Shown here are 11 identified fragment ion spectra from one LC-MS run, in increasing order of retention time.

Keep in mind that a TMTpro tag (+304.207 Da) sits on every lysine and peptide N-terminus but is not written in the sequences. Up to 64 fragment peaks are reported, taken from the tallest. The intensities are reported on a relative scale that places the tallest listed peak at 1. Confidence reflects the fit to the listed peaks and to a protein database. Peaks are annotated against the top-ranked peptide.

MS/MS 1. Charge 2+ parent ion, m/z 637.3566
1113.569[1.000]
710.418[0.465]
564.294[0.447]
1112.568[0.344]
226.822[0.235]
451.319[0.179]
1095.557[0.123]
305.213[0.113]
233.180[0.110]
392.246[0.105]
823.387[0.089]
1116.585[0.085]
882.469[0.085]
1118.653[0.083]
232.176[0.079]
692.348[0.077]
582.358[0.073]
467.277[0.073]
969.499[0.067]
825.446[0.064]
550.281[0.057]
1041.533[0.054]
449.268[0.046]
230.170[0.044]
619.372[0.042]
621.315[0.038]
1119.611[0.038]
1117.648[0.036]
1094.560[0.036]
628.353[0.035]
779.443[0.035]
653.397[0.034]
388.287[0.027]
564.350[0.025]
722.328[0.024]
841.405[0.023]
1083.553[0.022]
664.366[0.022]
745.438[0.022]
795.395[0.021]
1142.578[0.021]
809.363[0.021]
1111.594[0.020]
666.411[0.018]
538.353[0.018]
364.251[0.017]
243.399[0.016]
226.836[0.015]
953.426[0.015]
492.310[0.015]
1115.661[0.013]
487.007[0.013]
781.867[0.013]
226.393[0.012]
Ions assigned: 451.319: y1 +K; 582.358: y2 +M; 653.397: y3 +A; 710.418: y4 +G; 825.446: y5 +N(deam); 882.469: y6 +G; 392.246: b1 +S; 449.268: b2 +G; 564.294: b3 +N(deam); 621.315: b4 +G; 692.348: b5 +A; 823.387: b6 +M; 564.350: y2-18; 364.251: a1; 795.395: a6; 628.353: p-18^2+; 305.213: tag ion
Proposed peptides:
1. SGN(deam)GAMK (prob. 99%)
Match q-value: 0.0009
Neutral mass: 1272.699 Da
Stretches of unproven order: none

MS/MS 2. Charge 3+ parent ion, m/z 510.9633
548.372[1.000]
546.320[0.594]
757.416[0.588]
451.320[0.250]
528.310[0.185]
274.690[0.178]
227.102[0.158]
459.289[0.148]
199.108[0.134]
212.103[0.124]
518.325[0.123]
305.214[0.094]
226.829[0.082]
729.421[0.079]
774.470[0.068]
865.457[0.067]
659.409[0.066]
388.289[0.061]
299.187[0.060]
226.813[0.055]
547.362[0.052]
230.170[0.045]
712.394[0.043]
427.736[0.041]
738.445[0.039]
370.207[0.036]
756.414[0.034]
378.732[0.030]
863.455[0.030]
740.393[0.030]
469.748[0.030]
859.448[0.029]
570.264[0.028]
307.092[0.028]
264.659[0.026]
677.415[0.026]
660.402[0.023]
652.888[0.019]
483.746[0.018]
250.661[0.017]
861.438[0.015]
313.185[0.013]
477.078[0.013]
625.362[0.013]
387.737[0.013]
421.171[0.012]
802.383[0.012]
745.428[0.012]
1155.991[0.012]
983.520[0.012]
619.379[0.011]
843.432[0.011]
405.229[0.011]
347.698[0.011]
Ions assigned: 451.320: y1 +K; 548.372: y2 +P; 274.690: y2^2+; 677.415: y3 +E; 774.470: y4 +P; 387.737: y4^2+; 459.289: b2 +PG; 546.320: b3 +S; 757.416: b5 +PN; 983.520: b7 +PE; 659.409: y3-18; 378.732: y4-18^2+; 528.310: b3-18; 625.362: b4-18; 740.393: b5-17; 518.325: a3; 729.421: a5; 199.108: internal-PE-28; 212.103: internal-PN; 227.102: internal-PE; 305.214: tag ion
Proposed peptides:
1. PGSPNPEPK (prob. 99%)
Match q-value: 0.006
Neutral mass: 1529.868 Da
Stretches of unproven order: P1-G2, P4-N5

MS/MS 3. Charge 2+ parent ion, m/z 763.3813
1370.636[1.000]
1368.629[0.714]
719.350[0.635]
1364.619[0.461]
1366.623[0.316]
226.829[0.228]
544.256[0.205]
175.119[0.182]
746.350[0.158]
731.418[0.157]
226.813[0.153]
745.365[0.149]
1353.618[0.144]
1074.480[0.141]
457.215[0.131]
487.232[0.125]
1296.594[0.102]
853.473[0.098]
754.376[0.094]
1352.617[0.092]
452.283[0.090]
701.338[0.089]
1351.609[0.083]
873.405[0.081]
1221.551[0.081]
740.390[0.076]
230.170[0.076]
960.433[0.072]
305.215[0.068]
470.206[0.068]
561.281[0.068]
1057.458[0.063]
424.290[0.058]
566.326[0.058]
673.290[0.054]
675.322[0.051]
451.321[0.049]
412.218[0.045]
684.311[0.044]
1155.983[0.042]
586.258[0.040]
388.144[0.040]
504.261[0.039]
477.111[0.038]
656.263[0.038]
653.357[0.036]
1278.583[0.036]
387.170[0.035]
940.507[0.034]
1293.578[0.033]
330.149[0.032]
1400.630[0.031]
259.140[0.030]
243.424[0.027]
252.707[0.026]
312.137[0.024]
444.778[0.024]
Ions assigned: 175.119: y1 +R; 457.215: y4 +D(-h2o)GQ; 586.258: y5 +E; 673.290: y6 +S; 873.405: y8 +SL; 960.433: y9 +S; 1074.480: y10 +N; 452.283: b1 +F; 566.326: b2 +N; 653.357: b3 +S; 740.390: b4 +S; 853.473: b5 +L; 940.507: b6 +S; 656.263: y6-17; 1057.458: y10-17; 424.290: a1; 754.376: p-18^2+; 305.215: tag ion
Proposed peptides:
1. FNSSLSED(-h2o)GQR (prob. 85%)
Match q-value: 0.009
Neutral mass: 1524.748 Da
Stretches of unproven order: D8-Q10

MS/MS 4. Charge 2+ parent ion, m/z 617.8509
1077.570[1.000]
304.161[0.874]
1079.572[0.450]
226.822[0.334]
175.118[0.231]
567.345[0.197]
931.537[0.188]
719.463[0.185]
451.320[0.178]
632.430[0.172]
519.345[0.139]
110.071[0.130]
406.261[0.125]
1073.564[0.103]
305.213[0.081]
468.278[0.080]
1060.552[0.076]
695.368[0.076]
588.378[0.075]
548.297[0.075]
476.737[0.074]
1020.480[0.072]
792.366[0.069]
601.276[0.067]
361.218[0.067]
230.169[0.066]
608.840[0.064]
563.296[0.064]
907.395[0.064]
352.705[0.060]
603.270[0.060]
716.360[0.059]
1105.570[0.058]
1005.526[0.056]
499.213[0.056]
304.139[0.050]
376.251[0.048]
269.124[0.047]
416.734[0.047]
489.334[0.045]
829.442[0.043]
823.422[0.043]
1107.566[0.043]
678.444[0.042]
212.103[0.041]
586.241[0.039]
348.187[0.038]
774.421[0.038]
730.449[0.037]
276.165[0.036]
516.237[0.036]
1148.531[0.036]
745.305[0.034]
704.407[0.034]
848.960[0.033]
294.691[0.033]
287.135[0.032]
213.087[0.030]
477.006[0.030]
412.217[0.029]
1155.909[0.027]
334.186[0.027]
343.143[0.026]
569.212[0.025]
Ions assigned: 175.118: y1 +R; 304.161: y2 +E; 516.237: y4 +PD; 603.270: y5 +S; 716.360: y6 +L; 829.442: y7 +L; 406.261: b1 +T; 519.345: b2 +L; 632.430: b3 +L; 719.463: b4 +S; 931.537: b6 +PD; 287.135: y2-17; 499.213: y4-17; 586.241: y5-17; 608.840: p-18^2+; 305.213: tag ion
Proposed peptides:
1. TLLSPDER (prob. 99%)
Neutral mass: 1233.687 Da
Termini: one end was not made by the enzyme
Stretches of unproven order: P5-D6

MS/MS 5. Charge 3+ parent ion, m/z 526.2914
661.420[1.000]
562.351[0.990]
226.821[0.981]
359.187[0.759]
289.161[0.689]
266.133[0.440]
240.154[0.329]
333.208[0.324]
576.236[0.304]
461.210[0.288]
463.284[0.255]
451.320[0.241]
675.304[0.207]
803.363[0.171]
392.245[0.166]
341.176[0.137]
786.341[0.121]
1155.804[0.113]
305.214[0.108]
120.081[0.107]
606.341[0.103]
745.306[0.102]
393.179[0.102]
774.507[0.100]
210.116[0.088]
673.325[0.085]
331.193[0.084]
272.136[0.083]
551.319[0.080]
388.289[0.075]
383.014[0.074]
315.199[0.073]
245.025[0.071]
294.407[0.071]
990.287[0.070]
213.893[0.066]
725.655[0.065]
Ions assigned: 289.161: y2 +NR; 461.210: y4 +GN(deam); 576.236: y5 +D; 675.304: y6 +V; 803.363: y7 +Q; 392.245: b1 +S; 463.284: b2 +A; 562.351: b3 +V; 661.420: b4 +V; 774.507: b5 +I; 272.136: y2-17; 786.341: y7-17; 393.179: y7-18^2+; 305.214: tag ion
Proposed peptides:
1. SAVVIQVDGN(deam)NR (prob. 99%)
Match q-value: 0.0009
Neutral mass: 1575.852 Da
Stretches of unproven order: G9-N10, N11-R12

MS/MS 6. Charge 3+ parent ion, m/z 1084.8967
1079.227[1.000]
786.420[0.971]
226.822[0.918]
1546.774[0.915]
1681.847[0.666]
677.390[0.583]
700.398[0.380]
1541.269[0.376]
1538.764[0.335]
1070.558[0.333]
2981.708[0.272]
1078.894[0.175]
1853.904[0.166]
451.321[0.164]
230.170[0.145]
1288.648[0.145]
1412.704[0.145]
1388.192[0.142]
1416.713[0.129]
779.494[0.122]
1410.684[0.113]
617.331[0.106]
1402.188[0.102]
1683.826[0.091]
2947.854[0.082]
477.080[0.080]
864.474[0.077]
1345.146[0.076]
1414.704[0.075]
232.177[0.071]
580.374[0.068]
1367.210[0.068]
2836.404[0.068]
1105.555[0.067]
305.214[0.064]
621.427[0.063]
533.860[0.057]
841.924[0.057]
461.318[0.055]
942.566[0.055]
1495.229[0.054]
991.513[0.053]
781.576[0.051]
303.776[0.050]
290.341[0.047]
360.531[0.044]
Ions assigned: 451.321: y1 +K; 621.427: y3 +GL; 779.494: y5 +TG; 942.566: y6 +Y; 700.398: y10^2+; 786.420: y12^2+ +GD; 1288.648: y22^2+; 461.318: b1 +R; 677.390: b3 +TD; 617.331: b9^2+; 1681.847: b13; 1853.904: b15 +GD; 1105.555: b18^2+ +RAE; 1345.146: b23^2+; 1388.192: y24-17^2+; 1078.894: p-18^3+; 1079.227: p-17^3+; 305.214: tag ion
Proposed peptides:
1. RTDAQNTAAYIGN(deam)GDRAETYTGGLK (prob. 90%)
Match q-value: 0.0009
Neutral mass: 3251.668 Da
Stretches of unproven order: T2-D3, A4-A9, Y10-N13, G14-D15, R16-E18, T21-G22

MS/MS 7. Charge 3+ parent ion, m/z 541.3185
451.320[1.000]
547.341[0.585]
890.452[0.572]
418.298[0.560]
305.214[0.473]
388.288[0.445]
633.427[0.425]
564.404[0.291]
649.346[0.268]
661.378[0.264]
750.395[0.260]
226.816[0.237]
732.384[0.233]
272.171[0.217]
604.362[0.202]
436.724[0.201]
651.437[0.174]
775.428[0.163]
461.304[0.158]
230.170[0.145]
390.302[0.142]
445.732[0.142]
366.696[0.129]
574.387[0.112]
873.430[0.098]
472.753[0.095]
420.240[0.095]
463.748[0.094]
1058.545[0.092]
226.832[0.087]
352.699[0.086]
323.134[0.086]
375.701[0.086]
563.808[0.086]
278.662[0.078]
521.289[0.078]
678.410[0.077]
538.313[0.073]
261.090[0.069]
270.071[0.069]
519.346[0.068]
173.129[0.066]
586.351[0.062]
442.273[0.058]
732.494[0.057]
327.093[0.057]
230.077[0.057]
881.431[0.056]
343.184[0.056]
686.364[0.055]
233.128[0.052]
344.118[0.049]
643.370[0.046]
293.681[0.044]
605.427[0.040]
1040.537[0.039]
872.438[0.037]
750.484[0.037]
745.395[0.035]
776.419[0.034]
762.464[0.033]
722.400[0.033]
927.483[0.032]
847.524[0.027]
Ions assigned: 451.320: y1 +K; 564.404: y2 +L; 633.427: y3 +S(-h2o); 732.494: y4 +V; 847.524: y5 +D; 538.313: y8^2+ +GGN; 418.298: b1 +L; 547.341: b2 +E; 604.362: b3 +G; 661.378: b4 +G; 775.428: b5 +N; 890.452: b6 +D; 1058.545: b8 +VS(-h2o); 586.351: b3-18; 643.370: b4-18; 872.438: b6-18; 873.430: b6-17; 1040.537: b8-18; 390.302: a1; 519.346: a2; 230.077: internal-ND; 344.118: internal-GGND; 305.214: tag ion
Proposed peptides:
1. LEGGNDVS(-h2o)LK (prob. 90%)
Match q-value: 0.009
Neutral mass: 1620.934 Da
Stretches of unproven order: none

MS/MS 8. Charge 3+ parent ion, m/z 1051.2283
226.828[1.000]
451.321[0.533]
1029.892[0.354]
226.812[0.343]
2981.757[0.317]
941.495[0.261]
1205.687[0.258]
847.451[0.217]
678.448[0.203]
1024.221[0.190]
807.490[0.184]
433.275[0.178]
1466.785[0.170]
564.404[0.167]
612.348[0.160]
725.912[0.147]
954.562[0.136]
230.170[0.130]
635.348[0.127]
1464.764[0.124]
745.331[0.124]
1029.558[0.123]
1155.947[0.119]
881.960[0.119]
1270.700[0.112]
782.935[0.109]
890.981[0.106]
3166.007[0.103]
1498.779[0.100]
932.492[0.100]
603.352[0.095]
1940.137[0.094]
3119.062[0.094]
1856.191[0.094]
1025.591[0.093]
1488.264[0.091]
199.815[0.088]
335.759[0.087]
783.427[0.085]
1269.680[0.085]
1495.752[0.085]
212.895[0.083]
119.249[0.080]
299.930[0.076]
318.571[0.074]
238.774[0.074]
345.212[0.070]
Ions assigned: 451.321: y1 +K; 564.404: y2 +I; 678.448: y3 +N; 807.490: y4 +E; 954.562: y5 +F; 1025.591: y6 +A; 1269.680: y8 +PM(ox); 635.348: y8^2+; 433.275: b1 +Q; 612.348: b6^2+; 725.912: b8^2+ +LN; 782.935: b9^2+ +N; 847.451: b10^2+ +E; 890.981: b11^2+ +S; 941.495: b12^2+ +T; 1205.687: b6-18; 603.352: b6-18^2+; 881.960: b11-18^2+; 932.492: b12-18^2+; 1029.558: p-64^3+; 1029.892: p-64^3+ iso1
Proposed peptides:
1. QGEGKDLNNESTPM(ox)AFENIK picked at isotope +1 (prob. 95%)
2. QGEGKDLNNESTP(ox)MAFENIK picked at isotope +1 (prob. 5%)
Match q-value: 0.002
Neutral mass: 3150.663 Da (M+1 peak)
Stretches of unproven order: G2-D6, L7-N8, P13-M14

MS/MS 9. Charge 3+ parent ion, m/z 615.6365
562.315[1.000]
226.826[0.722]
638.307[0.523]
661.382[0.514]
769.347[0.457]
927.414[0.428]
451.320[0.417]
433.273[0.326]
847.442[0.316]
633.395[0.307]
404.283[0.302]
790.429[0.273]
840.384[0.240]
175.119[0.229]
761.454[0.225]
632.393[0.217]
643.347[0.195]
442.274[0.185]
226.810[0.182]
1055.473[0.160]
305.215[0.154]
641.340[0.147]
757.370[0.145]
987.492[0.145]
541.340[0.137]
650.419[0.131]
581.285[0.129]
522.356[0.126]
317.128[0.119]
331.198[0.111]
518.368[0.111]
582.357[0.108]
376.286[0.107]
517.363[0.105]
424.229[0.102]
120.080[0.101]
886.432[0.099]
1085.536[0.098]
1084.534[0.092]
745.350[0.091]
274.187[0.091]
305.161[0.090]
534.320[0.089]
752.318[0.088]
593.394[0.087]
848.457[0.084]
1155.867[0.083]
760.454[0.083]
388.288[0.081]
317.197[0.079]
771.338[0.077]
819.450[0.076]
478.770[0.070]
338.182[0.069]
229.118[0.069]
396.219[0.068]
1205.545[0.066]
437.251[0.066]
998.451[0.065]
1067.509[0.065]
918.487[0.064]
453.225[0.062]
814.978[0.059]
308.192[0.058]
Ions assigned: 175.119: y1 +R; 453.225: y3 +MF; 581.285: y4 +Q; 638.307: y5 +G; 769.347: y6 +M; 840.384: y7 +A; 927.414: y8 +S; 998.451: y9 +A; 1055.473: y10 +G; 433.273: b1 +Q; 562.315: b2 +Q(deam); 661.382: b3 +V; 790.429: b4 +E; 847.442: b5 +G; 918.487: b6 +A; 305.161: y2-17; 752.318: y6-17; 534.320: a2; 819.450: a5; 229.118: internal-Q(deam)V; 317.128: internal-MGQ; 120.080: imm. F; 305.215: tag ion
Proposed peptides:
1. QQ(deam)VEGASAMGQMFR (prob. 95%)
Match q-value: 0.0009
Neutral mass: 1843.888 Da
Stretches of unproven order: M12-F13

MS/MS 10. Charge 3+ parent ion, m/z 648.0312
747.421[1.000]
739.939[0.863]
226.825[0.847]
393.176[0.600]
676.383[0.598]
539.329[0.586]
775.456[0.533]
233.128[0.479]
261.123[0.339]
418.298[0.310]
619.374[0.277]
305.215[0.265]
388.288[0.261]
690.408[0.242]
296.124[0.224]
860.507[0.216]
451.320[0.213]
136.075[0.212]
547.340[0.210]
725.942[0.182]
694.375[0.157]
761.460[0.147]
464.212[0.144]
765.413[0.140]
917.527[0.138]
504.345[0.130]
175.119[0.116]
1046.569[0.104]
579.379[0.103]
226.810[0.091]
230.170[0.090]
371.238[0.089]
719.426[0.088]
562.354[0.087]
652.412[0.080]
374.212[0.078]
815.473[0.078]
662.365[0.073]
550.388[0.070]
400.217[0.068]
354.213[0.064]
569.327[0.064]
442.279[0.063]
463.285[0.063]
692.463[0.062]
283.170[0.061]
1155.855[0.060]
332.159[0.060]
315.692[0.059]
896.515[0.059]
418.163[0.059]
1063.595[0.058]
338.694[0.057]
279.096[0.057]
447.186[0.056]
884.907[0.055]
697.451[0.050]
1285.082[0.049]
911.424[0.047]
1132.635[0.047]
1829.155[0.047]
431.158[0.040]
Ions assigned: 296.124: y2 +YN; 393.176: y3 +P; 464.212: y4 +A; 896.515: y5 +K; 418.298: b1 +I; 547.340: b2 +E; 676.383: b3 +E; 747.421: b4 +A; 860.507: b5 +L; 917.527: b6 +G; 1046.569: b7 +E; 739.939: b8^2+ +K; 775.456: b9^2+ +A; 279.096: y2-17; 447.186: y4-17; 815.473: b10-17^2+; 719.426: a4; 233.128: internal-PY-28; 261.123: internal-PY; 332.159: internal-APY; 504.345: internal-KA; 562.354: internal-EK; 619.374: internal-GEK; 690.408: internal-GEKA; 136.075: imm. Y; 305.215: tag ion
Proposed peptides:
1. IEEALGEKAPYN (prob. 99%)
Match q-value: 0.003
Neutral mass: 1941.072 Da
Termini: one end was not made by the enzyme
Stretches of unproven order: Y11-N12

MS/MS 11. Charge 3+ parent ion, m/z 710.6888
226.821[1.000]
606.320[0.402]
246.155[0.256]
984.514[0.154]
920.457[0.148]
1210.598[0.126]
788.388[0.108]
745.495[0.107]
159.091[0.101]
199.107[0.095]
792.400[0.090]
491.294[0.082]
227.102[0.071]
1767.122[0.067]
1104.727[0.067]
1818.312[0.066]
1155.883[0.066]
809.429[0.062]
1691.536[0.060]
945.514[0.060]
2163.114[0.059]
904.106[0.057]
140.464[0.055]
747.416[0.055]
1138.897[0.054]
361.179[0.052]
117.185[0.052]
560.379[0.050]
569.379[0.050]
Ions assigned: 246.155: y2 +AR; 361.179: y3 +N(deam); 788.388: y7; 984.514: y9 +PV; 1210.598: y11 +PE; 491.294: b1 +W; 606.320: b2 +D; 792.400: b3 +W; 920.457: b4 +Q; 199.107: internal-PE-28; 227.102: internal-PE; 159.091: imm. W
Proposed peptides:
1. WDWQPEPVNEALN(deam)AR (prob. 85%)
2. WDWQPEPVN(deam)EALNAR (prob. 10%)
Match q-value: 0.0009
Neutral mass: 2129.045 Da
Stretches of unproven order: P5-E6, P7-V8, N9-L12, A14-R15

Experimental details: Digestion enzyme: trypsin. The peptides were measured on Orbitrap Fusion Lumos.